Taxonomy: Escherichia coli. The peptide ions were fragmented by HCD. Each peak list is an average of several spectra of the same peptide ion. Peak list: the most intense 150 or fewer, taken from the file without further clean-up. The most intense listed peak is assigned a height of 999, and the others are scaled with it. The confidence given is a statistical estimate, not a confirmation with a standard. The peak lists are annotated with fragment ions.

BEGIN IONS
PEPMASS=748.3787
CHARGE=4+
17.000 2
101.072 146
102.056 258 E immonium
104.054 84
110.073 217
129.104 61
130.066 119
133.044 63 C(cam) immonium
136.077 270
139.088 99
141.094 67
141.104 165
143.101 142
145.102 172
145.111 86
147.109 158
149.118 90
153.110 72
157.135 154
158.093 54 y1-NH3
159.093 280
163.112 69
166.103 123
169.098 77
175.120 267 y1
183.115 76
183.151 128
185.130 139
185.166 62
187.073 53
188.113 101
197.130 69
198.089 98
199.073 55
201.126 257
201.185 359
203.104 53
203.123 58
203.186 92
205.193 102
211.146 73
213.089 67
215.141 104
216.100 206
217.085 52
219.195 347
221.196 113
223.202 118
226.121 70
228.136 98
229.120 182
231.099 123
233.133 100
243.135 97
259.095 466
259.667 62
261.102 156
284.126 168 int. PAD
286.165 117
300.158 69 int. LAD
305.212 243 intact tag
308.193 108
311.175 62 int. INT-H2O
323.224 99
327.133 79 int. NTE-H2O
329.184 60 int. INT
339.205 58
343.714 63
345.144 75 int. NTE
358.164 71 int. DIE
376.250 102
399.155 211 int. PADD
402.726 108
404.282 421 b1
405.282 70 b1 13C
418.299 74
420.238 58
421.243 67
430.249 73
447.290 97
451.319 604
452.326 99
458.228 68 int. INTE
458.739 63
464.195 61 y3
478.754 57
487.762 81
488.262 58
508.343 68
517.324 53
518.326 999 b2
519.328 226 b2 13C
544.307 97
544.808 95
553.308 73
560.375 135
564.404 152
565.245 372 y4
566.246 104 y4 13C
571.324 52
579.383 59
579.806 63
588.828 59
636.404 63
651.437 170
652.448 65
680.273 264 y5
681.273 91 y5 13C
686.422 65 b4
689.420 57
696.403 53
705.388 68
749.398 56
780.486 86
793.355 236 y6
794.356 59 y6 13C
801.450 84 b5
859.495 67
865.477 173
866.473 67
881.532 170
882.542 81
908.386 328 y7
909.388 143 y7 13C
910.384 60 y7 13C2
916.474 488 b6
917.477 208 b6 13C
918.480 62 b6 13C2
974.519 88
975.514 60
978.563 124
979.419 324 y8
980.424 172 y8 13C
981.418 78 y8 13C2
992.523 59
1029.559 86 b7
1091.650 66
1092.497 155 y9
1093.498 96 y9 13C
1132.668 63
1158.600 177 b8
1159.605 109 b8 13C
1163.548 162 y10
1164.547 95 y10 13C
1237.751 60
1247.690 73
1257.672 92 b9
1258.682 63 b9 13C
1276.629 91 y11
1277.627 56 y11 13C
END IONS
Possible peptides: {"[+304.2054]-VNPADDIEVINTELALADLDTC[+57.0215]ER": "99%"}
Modified residues: an iTRAQ 8-plex tag on the N-terminus and carbamidomethylation on C22
Taxon: Escherichia coli